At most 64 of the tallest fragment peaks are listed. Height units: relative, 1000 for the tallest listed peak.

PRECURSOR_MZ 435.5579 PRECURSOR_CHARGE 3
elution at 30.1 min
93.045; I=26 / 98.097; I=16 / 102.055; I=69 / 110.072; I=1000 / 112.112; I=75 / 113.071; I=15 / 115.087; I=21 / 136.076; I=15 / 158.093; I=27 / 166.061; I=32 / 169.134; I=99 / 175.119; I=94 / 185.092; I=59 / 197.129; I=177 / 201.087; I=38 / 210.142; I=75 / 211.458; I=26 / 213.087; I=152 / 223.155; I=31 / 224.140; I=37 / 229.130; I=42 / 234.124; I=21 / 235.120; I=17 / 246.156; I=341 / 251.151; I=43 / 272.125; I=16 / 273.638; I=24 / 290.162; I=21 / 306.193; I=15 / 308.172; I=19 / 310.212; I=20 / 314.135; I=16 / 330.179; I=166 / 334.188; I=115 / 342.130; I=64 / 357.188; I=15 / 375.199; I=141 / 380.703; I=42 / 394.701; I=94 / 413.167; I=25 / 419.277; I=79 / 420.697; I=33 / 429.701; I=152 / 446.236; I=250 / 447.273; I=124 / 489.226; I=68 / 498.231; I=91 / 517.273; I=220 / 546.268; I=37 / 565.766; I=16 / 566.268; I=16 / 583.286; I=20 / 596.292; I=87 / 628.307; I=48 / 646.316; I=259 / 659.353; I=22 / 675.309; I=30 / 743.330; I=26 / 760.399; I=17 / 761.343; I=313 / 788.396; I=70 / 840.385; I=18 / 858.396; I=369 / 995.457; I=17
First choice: (+26.02)-LGIHPDEAAEAR
Probability correct: 0.85
Other candidates: another sequence or form [0.15]
PTMs: an acetaldehyde adduct on the N-terminus
Intensity explained: 88%
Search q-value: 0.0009
Protein's organism: Synechocystis sp.
Ions assigned: imm(E) at 102.055, imm(H) at 110.072, a1+ at 112.112, y1-NH3+ at 158.093, a2+ at 169.134, y1+ at 175.119, internal-PD-CO at 185.092, b2+ at 197.129, internal-EA at 201.087, internal-PD at 213.087, internal-IH-CO at 223.155, b4++ at 224.140, y2-NH3+ at 229.130, internal-HP at 235.120, y2+ at 246.156, internal-IH at 251.151, internal-EAA at 272.125, internal-GIH at 308.172, b3+ at 310.212, b6++ at 330.179, internal-PDE at 342.130, y3-H2O+ at 357.188, y3+ at 375.199, b7++ at 394.701, internal-PDEA at 413.167, a4+ at 419.277, y8-H2O++ at 420.697, y8++ at 429.701, y4+ at 446.236, b4+ at 447.273, y9-H2O++ at 489.226, y9++ at 498.231, y5+ at 517.273, y11++ at 583.286, y6-H2O+ at 628.307, y6+ at 646.316, b6+ at 659.353, y7-H2O+ at 743.330, a7+ at 760.399, y7+ at 761.343, b7+ at 788.396, y8-H2O+ at 840.385, y8+ at 858.396, y9+ at 995.457

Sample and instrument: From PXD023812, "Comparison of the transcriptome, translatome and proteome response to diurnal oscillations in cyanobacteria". Species: Synechocystis sp. PCC 6803 substr. GT-I. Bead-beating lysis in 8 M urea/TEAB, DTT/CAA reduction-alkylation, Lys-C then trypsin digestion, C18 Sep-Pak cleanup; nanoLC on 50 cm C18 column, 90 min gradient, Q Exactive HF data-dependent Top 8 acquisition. Recorded for this sample: strain: PCC 6803 substrain GT-I; material: cells; medium: BG-11; setting: turbidostat photobioreactor, artificial day-night light regime, 7% CO2. Proteolysis was carried out with trypsin. The fragmentation method was HCD, and the measurements were made on Q Exactive HF.